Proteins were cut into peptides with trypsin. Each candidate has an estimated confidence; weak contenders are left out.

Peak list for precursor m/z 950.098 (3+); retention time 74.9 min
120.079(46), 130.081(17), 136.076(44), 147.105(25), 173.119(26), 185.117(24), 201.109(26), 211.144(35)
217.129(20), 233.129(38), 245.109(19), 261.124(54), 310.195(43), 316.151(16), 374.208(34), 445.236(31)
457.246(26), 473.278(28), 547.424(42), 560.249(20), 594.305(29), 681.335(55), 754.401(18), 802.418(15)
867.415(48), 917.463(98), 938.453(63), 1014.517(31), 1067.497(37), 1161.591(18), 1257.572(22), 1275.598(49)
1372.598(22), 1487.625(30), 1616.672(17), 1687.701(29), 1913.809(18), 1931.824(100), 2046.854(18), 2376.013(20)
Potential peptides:
1. YPIVSIEDPFAEDDW[Trp->Kynurenin]EAWSHFYK (prob. 90%)
Modified residues: oxidation to kynurenine on W15
Calculated mass: 2847.2704 Da
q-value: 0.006
Measured neutral mass: 2847.272 Da
Order not shown by the fragments: Y1-P2, S5-E7, F21-K23
Fragment ions: y15 at 1931.824 | b8 at 917.463 | y7 at 938.453 | y5 at 681.335 | b2 at 261.124 | y6 at 867.415 | imm. F at 120.079 | imm. Y at 136.076 | a2 at 233.129 | y8 at 1067.497 | PI internal at 211.144 | b3 at 374.208 | b9 at 1014.517 | y11 at 1487.625 | y4 at 594.305 | y13 at 1687.701 | b4 at 473.278 | y3 at 457.246 | y9 at 1257.572 | y10 at 1372.598 | y19 at 2376.013 | b10 at 1161.591 | y16 at 2046.854 | y15-H2O at 1913.809 | y12 at 1616.672